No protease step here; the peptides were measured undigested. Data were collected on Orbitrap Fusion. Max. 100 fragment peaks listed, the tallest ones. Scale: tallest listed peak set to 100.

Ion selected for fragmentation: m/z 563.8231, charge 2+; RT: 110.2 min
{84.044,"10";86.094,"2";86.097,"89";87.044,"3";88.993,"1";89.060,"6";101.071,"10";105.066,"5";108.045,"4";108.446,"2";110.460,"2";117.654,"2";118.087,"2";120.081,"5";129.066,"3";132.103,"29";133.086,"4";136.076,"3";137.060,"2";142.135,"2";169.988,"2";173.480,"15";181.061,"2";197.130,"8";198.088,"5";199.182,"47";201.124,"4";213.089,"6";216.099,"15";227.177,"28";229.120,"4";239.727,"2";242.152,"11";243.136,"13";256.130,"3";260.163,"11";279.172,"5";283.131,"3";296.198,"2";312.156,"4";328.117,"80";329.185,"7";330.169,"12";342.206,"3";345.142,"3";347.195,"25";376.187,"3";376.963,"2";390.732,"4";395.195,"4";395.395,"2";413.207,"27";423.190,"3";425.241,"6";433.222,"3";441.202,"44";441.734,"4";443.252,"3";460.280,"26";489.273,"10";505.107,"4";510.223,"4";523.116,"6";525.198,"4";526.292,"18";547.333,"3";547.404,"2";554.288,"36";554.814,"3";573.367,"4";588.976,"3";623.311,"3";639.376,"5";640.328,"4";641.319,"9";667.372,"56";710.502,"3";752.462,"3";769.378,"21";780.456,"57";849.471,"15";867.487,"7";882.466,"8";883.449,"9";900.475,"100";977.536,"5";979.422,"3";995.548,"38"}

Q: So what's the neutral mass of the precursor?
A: Mass (neutral) 1125.632 Da, computed as (m/z − 1.00728) × 2.

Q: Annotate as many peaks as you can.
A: 132.103 = y1 +I, 260.163 = y2 +Q, 347.195 = y3 +S, 460.280 = y4 +L, 573.367 = y5 +I, 900.475 = y8 +PDD, 227.177 = b2 +LL, 554.288 = b5 +PDD, 667.372 = b6 +I, 780.456 = b7 +L, 867.487 = b8 +S, 995.548 = b9 +Q, 242.152 = y2-18, 243.136 = y2-17, 329.185 = y3-18, 330.169 = y3-17, 443.252 = y4-17, 882.466 = y8-18, 883.449 = y8-17, 849.471 = b8-18, 977.536 = b9-18, 199.182 = a2, 526.292 = a5, 639.376 = a6, 752.462 = a7, 198.088 = SQ-18 internal, 201.124 = LS internal, 213.089 = PD internal, 216.099 = SQ internal, 229.120 = DI internal, 328.117 = PDD internal, 342.206 = DIL internal, 441.202 = LPDD internal, 641.319 = PDDILS internal, 84.044 = Imm-Q-17, 86.097 = Imm-L/I, 101.071 = Imm-Q

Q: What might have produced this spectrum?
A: LLPDDILSQI (high)

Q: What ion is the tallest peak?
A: The ion y8 accounts for m/z 900.475: the last 8 residues (PDDILSQI), charge 1+.